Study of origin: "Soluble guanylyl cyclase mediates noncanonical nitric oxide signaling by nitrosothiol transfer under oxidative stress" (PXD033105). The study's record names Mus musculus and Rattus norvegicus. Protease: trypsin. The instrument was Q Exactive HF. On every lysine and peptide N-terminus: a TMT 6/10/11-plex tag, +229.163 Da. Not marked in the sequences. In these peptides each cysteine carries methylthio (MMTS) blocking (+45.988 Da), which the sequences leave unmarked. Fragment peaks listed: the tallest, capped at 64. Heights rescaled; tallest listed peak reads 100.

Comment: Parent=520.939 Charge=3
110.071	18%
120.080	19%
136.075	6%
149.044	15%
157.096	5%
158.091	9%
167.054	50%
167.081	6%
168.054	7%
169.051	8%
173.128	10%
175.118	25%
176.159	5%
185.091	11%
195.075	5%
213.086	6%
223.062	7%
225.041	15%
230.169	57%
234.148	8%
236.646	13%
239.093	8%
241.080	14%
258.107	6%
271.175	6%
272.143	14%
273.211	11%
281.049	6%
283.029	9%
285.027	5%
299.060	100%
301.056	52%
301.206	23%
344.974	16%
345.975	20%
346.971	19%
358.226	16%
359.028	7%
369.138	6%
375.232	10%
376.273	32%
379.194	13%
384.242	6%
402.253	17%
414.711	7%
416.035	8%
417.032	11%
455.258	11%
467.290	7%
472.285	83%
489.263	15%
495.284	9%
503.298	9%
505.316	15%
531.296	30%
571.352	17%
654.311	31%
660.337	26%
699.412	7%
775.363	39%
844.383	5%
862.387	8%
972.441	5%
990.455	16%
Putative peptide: ATEEDSQVPSIR
Confidence in the match: near certain
Mods: only the fixed ones
Calculated mass: 1559.7994 Da
Intensity explained: 40%
Backbone bonds with an ion: 10 of 11
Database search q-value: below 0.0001
Matched peaks: 158.091 y1-NH3 | 175.118 y1 | 230.169 whole tag | 236.646 y4++ | 271.175 y2-NH3 | 273.211 a1 | 301.206 b1 | 375.232 y3 | 384.242 b2-H2O | 402.253 b2 | 455.258 y4-NH3 | 472.285 y4 | 503.298 a3 | 531.296 b3 | 571.352 y5 | 660.337 b4 | 699.412 y6 | 775.363 b5 | 844.383 b6-H2O | 862.387 b6 | 972.441 b7-H2O | 990.455 b7